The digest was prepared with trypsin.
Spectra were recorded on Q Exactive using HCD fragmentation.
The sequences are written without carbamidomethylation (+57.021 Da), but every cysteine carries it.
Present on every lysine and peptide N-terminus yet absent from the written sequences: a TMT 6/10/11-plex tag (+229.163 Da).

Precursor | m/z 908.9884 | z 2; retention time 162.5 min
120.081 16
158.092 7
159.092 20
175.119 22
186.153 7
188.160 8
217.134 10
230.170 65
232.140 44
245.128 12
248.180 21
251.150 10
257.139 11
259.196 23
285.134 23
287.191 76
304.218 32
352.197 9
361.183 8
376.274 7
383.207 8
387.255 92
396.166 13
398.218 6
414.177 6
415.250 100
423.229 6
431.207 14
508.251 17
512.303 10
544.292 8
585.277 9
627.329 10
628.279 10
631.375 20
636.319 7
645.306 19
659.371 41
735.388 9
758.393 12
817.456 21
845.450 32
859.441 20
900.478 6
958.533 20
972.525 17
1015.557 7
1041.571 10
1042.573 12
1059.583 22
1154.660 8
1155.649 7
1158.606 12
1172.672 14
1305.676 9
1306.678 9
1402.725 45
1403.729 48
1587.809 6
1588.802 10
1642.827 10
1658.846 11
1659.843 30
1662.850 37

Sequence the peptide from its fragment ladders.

The precursor appears at m/z 908.9884 with charge 2+; its neutral mass is 1815.962 Da.

y series, C-terminal end first, starting from the mass of water plus a proton (19.018):
y1 175.119: +156.101 = R
y2 232.140: +57.021 = G
y3 361.183: +129.043 = E
y4 508.251: +147.068 = F
y5 645.306: +137.055 = H
y6 758.393: +113.087 = L/I
y7 859.441: +101.048 = T
y8 972.525: +113.084 = L/I
y9 1158.606: +186.081 = W
y10 1305.676: +147.070 = F
y11 1402.725: +97.049 = P
What remains between the final y ion and the whole peptide (MH+)? 414.24 = tentatively A + N, or G + Q, after taking off the terminal +229.16, order unknown

b-ion series, N-terminus onward, starting at 1.007 (a proton):
b1 287.191: +286.184 = G with the terminal +229.16
b2 415.250: +128.059 = Q
b3 512.303: +97.053 = P
b4 659.371: +147.068 = F
b5 845.450: +186.079 = W
b6 958.533: +113.083 = L/I
b7 1059.583: +101.050 = T
b8 1172.672: +113.089 = L/I

This spectrum was matched to GQPFWLTLHFEGR, which has a computed mass of 1815.962 Da. Note that the steps do not separate L from I.

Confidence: secure, 99%
Ion assignments: 120.081 [immonium F], 158.092 [y1-NH3], 159.092 [immonium W], 175.119 [y1], 217.134 [internal PF-CO], 230.170 [whole tag], 232.140 [y2], 245.128 [internal PF], 251.150 [internal LH], 257.139 [internal HF-CO], 259.196 [a1], 285.134 [internal HF], 287.191 [b1], 352.197 [internal TLH], 361.183 [y3], 387.255 [a2], 396.166 [internal HFE-H2O], 398.218 [internal LHF], 414.177 [internal HFE], 415.250 [b2], 431.207 [internal PFW], 508.251 [y4], 512.303 [b3], 544.292 [internal PFWL], 628.279 [y5-NH3], 631.375 [a4], 645.306 [y5], 659.371 [b4], 758.393 [y6], 817.456 [a5], 845.450 [b5], 859.441 [y7], 900.478 [prec-NH3^2], 958.533 [b6], 972.525 [y8], 1041.571 [b7-H2O], 1042.573 [b7-H2O 13C], 1059.583 [b7], 1154.660 [b8-H2O], 1155.649 [b8-NH3], 1158.606 [y9], 1172.672 [b8], 1305.676 [y10], 1306.678 [y10 13C], 1402.725 [y11], 1403.729 [y11 13C]